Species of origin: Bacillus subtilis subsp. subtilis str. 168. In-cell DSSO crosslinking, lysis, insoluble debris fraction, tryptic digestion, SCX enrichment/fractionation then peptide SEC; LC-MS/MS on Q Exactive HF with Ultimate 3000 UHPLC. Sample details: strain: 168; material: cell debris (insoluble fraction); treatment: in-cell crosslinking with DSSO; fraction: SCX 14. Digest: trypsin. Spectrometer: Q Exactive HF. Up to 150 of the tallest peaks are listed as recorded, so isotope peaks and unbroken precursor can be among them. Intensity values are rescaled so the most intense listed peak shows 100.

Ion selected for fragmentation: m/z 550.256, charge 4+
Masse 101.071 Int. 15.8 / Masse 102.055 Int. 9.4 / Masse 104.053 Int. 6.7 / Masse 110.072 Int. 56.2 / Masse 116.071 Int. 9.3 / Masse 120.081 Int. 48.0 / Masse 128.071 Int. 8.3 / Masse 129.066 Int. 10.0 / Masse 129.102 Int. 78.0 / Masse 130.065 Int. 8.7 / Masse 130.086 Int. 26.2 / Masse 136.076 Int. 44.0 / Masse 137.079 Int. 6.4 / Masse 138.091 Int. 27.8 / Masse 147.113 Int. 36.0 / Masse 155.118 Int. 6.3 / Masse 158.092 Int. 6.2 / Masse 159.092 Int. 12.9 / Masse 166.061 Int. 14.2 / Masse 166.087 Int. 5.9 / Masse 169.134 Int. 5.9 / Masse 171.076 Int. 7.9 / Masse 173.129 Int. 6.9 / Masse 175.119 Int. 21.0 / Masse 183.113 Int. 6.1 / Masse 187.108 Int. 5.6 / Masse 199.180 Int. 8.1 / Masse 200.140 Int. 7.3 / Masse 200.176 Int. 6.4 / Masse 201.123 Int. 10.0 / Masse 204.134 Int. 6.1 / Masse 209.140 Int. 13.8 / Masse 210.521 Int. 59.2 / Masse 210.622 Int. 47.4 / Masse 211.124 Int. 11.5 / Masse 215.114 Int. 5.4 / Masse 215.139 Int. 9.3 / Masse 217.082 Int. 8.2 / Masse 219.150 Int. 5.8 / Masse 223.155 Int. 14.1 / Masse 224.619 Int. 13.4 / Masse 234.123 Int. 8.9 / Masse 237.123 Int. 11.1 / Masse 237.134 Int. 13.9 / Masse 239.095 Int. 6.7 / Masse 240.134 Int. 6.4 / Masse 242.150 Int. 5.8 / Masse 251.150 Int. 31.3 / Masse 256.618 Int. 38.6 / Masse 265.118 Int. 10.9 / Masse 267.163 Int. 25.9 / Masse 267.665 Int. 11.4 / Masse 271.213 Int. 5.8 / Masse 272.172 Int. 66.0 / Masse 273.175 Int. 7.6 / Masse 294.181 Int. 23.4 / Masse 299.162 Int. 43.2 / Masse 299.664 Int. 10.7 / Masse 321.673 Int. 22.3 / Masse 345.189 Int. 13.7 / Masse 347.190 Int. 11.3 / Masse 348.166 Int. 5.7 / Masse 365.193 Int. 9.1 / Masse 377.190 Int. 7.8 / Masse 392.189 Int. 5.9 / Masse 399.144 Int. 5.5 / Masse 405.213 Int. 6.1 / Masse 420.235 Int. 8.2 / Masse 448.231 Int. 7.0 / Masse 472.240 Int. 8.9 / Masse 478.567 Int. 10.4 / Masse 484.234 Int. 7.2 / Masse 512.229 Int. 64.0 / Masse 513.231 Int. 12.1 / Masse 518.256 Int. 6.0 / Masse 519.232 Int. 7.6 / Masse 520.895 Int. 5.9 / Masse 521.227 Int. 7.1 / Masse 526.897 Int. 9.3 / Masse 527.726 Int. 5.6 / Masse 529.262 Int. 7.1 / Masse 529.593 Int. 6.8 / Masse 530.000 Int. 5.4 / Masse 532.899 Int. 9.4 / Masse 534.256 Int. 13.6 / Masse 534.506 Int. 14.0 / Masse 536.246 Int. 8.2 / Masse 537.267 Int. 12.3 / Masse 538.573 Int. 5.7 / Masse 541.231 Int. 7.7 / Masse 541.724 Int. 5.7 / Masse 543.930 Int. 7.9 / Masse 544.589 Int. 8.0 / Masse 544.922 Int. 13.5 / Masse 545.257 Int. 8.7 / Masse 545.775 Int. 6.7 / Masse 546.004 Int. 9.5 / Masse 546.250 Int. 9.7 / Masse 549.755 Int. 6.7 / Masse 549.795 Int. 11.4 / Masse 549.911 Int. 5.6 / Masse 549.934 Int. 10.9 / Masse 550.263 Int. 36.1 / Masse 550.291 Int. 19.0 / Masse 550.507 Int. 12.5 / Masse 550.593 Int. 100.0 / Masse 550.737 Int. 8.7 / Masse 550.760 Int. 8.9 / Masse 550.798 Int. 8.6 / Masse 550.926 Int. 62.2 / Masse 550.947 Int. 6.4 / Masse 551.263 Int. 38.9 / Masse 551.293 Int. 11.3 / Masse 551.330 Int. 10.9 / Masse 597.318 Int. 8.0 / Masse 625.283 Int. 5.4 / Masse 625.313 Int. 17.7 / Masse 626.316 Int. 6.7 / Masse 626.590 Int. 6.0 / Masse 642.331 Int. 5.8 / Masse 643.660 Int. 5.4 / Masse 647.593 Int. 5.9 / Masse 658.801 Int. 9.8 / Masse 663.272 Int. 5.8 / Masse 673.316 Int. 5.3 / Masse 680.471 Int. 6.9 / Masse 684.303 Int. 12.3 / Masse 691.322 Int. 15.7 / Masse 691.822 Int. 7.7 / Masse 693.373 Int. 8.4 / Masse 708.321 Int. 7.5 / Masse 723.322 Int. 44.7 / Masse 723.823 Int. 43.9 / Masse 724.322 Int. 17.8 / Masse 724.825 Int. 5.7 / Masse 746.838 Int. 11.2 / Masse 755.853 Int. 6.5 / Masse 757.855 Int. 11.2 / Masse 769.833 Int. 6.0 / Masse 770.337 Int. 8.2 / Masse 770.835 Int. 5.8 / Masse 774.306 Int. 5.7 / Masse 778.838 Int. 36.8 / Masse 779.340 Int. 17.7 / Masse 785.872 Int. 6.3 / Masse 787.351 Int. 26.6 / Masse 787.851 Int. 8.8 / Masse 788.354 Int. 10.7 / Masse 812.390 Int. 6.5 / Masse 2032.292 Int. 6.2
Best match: IHGGM[Oxidation]IQEDRFDVM[Oxidation]NEFK
Confidence: high
Mods: oxidation on M5 and oxidation on M14
Elemental formula: C94H144N26O31S2
Cleavages seen: 11 of 17
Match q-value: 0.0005
Source protein: ATP-dependent RNA helicase DbpA (dbpA, P42305)
Taxon: Bacillus subtilis
Neutral mass: 2196.995 Da
Residues the ladder does not order: I1-H2, D9-D12, N15-E16
Fragment ions: y1-H2O+ 129.102; b5+ 512.229; imm. H 110.072; imm. F 120.081; y11++ 723.322; y11++ isotope 723.823; b5++ 256.618; y12-NH3++ 778.838; y1+ 147.113; b2+ 251.150; y12++ 787.351; y1-NH3+ 130.086; y2+ 294.181; y11++ 2nd isotope 724.322; b6+ 625.313; y12-NH3++ isotope 779.340; imm. Q 101.071; y11-CH4SO++ 691.322; a2+ 223.155; precursor-CH4SO++++ isotope 534.506; precursor-CH4SO++++ 534.256; y5+ 684.303; y4+ 537.267; b5+ isotope 513.231; b13++ 757.855; y12++ 2nd isotope 788.354; y10++ 658.801; precursor-NH3++++ isotope 546.250; precursor-NH3++++ 546.004; imm. E 102.055; b4+ 365.193; y12++ isotope 787.851; a6+ 597.318; b7++ 377.190; y11-CH4SO++ isotope 691.822; b12++ 708.321; a5+ 484.234; b5-CH4SO+ 448.231; b6+ isotope 626.316; imm. M 104.053; y3-H2O+ 405.213; y6++ 392.189; y11++ 3rd isotope 724.825; int(HGGM[Oxidation]) 399.144